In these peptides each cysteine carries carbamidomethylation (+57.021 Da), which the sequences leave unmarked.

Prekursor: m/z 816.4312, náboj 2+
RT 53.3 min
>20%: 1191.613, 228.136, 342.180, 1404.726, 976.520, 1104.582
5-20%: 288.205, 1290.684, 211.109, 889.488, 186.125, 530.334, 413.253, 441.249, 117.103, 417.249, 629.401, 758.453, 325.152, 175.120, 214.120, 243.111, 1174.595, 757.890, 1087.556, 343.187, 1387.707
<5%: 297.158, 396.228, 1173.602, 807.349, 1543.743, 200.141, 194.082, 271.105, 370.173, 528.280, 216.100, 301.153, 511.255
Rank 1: VQNVSQSMEVLELR
Match probability: 0.99
Alternatives: none
Error: +8.0 ppm
Bonds covered: 12 of 13
Source protein: Noelin-2 (OLFM2, O95897)
Position in protein: 72-85
Organism: Homo sapiens
Neutral mass: 1630.848 Da
Ion assignments: 175.120 (y1), 288.205 (y2), 417.249 (y3), 530.334 (y4), 629.401 (y5), 758.453 (y6), 889.488 (y7), 976.520 (y8), 1104.582 (y9), 1191.613 (y10), 1290.684 (y11), 1404.726 (y12), 228.136 (b2), 342.180 (b3), 441.249 (b4), 528.280 (b5), 1087.556 (y9-NH3), 1173.602 (y10-H2O), 1174.595 (y10-NH3), 1387.707 (y12-NH3), 757.890 (y13-H2O++), 211.109 (b2-NH3), 325.152 (b3-NH3), 511.255 (b5-NH3), 200.141 (a2), 413.253 (a4), 186.125 (internal NV-CO), 214.120 (internal NV), 216.100 (internal SQ), 243.111 (internal QN), 301.153 (internal NVS)

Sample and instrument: The analysed material came from Homo sapiens. The proteins had been digested by trypsin. Ions fragmented via HCD.